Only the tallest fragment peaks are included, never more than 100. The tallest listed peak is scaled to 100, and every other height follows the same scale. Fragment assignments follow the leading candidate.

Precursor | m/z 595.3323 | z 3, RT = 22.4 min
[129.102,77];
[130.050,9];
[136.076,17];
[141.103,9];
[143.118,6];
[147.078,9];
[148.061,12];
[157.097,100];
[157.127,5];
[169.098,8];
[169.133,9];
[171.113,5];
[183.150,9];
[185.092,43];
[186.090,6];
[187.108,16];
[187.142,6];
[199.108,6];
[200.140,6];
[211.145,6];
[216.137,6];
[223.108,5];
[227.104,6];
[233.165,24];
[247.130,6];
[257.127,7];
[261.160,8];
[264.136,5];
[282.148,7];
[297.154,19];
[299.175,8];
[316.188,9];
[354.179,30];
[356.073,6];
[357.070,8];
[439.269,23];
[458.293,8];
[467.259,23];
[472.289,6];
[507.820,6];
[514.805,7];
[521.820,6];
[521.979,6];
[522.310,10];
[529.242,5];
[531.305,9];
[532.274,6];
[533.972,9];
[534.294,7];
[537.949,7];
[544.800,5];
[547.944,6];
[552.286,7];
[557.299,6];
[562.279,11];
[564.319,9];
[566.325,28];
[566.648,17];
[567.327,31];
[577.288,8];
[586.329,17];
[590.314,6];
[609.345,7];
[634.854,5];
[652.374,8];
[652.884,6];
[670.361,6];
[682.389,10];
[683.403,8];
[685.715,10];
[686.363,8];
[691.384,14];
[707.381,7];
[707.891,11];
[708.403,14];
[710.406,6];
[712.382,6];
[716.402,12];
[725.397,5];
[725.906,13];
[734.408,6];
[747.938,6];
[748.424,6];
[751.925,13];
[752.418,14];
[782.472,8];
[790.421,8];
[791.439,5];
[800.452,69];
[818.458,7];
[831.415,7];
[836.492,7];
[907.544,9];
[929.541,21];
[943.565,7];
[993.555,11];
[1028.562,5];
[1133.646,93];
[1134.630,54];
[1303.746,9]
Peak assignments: 316.188 -> y3 | 609.345 -> y5 | 708.403 -> y6 | 907.544 -> y8 | 1133.646 -> y10 | 567.327 -> y10^2 | 1303.746 -> y12 | 652.374 -> y12^2 | 716.402 -> y13^2 | 751.925 -> y14^2 | 800.452 -> y15^2 | 533.972 -> y15^3 | 566.325 -> y16^3 | 185.092 -> b2 | 282.148 -> b3 | 691.384 -> y6-17 | 707.891 -> y13-17^2 | 791.439 -> y15-18^2 | 264.136 -> b3-18 | 725.906 -> b14-18^2 | 157.097 -> a2 | 257.127 -> int(AQG) | 297.154 -> int(PAQ) | 354.179 -> int(PAQG) | 467.259 -> int(PAQGI)
Proposed peptide: SPPAQGIPEAKVRHPLS (confident)
Modified residues: none
Backbone bonds with an ion: 10 of 16
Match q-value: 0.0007
Protein: V-type immunoglobulin domain-containing suppressor of T-cell activation (VSIR, Q9H7M9)
Location: 248-264
Stretches of unproven order: G6-I7, P8-E9, A10-K11, R13-H14, P15-S17

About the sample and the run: This one is from Homo sapiens. Conditions of this sample: material: blood serum; clinical group: healthy; extract: endogenous peptides (below 10 kDa ultrafiltrate, C18 desalted). Note that the peptides were measured with no protease digestion. Spectra were acquired on Q Exactive HF.